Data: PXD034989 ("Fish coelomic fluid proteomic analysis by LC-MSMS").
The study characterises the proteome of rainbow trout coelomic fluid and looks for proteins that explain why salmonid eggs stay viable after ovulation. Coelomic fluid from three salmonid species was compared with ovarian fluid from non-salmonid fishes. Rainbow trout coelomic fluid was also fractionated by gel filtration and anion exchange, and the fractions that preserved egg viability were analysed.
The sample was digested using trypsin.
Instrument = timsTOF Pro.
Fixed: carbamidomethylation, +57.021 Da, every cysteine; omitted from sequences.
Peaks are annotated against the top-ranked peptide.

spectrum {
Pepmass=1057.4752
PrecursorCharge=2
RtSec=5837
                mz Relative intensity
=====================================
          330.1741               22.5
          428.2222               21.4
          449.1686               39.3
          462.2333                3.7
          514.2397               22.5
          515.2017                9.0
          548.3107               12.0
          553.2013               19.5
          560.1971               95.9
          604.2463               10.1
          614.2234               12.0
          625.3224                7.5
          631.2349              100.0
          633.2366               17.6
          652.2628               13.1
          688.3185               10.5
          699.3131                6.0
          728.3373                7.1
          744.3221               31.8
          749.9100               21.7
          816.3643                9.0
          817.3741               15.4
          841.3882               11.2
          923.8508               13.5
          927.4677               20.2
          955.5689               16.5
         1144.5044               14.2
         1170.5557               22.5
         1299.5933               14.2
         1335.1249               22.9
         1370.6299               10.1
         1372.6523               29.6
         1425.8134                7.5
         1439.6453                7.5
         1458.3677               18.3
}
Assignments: 841.3882 [y7] | 1170.5557 [y10 +LDT] | 1299.5933 [y11 +E] | 1370.6299 [y12 +A] | 560.1971 [b5] | 631.2349 [b6 +A] | 744.3221 [b7 +I] | 449.1686 [internal-AFDD]
Peptide matches:
1. (pyro)-QAFDDAIAELDTLSEDSYK (confidence 90%)
Formula: C92H136N20O37 | Error: -0.8 ppm | Share of listed intensity explained: 45% | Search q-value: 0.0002 | Residues the ladder does not order: Q1-D5, L10-T12, L13-K19